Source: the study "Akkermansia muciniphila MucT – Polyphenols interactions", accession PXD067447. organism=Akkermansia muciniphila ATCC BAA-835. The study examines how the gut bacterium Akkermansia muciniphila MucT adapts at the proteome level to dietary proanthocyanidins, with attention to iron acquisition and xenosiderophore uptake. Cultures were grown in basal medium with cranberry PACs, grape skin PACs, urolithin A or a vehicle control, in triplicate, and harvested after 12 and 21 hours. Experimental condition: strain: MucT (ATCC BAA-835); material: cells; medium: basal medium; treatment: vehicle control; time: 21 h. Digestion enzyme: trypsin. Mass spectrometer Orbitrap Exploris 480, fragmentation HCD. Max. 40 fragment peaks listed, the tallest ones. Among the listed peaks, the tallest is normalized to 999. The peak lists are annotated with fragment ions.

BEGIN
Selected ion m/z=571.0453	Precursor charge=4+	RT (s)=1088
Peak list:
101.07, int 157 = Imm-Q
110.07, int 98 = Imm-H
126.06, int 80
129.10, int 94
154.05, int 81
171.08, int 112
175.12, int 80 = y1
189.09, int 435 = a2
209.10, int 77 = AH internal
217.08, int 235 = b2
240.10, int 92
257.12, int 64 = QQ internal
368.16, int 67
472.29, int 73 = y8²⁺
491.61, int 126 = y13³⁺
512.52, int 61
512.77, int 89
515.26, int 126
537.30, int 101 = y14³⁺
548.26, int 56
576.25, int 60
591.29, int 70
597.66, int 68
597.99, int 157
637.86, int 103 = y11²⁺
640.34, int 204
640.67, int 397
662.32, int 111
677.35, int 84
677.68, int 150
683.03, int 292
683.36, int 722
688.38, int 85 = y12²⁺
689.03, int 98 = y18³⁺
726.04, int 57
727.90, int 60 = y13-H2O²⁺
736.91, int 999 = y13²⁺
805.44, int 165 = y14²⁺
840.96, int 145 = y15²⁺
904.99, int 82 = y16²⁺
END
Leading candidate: SEQQQAHPTTTESELIAVRR
Confidence: good
Elemental formula: C94H157N31O35
Share of listed intensity explained: 50%
Cleavages seen: 9 of 19
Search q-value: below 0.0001
Source protein: Lysine--tRNA ligase (lysS, B2UQ97)
Location: 2-21
Order not fixed by the main ion series: S1-E2, T10-E12, S13-R19